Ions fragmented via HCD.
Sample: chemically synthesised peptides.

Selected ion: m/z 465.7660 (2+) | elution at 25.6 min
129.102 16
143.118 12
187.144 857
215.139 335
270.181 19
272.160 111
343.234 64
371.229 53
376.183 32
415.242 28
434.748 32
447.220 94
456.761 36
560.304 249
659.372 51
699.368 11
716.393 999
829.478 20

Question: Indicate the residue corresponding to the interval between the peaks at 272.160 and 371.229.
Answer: The gap comes to 99.069. The residue that fits is valine (V), residue mass 99.068.

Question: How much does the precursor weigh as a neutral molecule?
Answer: Evaluating 2 × (m/z − 1.00728) gives 929.517 Da.

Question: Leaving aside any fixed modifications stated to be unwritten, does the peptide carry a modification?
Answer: No, none to report.

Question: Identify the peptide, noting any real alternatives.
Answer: TLGVIANDK [0.99]

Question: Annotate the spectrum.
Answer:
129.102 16 y1-H2O
143.118 12 none
187.144 857 a2
215.139 335 b2
270.181 19 int LGV
272.160 111 b3
343.234 64 a4
371.229 53 b4
376.183 32 y3
415.242 28 y8++
434.748 32 none
447.220 94 y4
456.761 36 p-H2O++
560.304 249 y5
659.372 51 y6
699.368 11 y7-NH3
716.393 999 y7
829.478 20 y8

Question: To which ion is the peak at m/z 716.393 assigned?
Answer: You are looking at y7 at m/z 716.393, which corresponds to the last 7 residues (GVIANDK), charge 1+.

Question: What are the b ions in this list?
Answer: b2, b3 and b4.

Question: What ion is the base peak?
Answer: The signal at m/z 716.393 is annotated y7: the last 7 residues (GVIANDK), charge 1+.